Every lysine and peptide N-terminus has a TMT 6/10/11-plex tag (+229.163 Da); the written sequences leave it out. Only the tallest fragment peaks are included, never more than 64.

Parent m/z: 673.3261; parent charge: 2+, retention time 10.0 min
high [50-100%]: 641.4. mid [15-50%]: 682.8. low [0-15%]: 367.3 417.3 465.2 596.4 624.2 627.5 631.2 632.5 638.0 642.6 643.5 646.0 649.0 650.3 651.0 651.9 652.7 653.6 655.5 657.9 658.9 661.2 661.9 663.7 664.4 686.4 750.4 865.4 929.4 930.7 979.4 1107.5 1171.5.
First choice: HNDM[Oxidation]ADLER
Assignment confidence: 0.90
Modifications: oxidation on M4 | Theoretical neutral mass: 1344.6295 Da | Intensity explained: 17% | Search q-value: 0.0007 | Protein's organism: Homo sapiens | Precursor neutral mass: 1344.638 Da | Residues whose order the peaks leave open: H1-N2, M4-D6, L7-R9
Fragment matches:
mz,ion
417.3,y3
596.4,b3
664.4,precursor-H2O²⁺
750.4,y6
865.4,y7
929.4,b6

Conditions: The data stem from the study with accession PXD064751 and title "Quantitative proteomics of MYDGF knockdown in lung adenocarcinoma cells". The origin of the sample is Homo sapiens. The proteins had been digested by trypsin. How were the spectra acquired? On Orbitrap Fusion Lumos, using CID. MS2 resolution: low (0.5 m/z tolerance).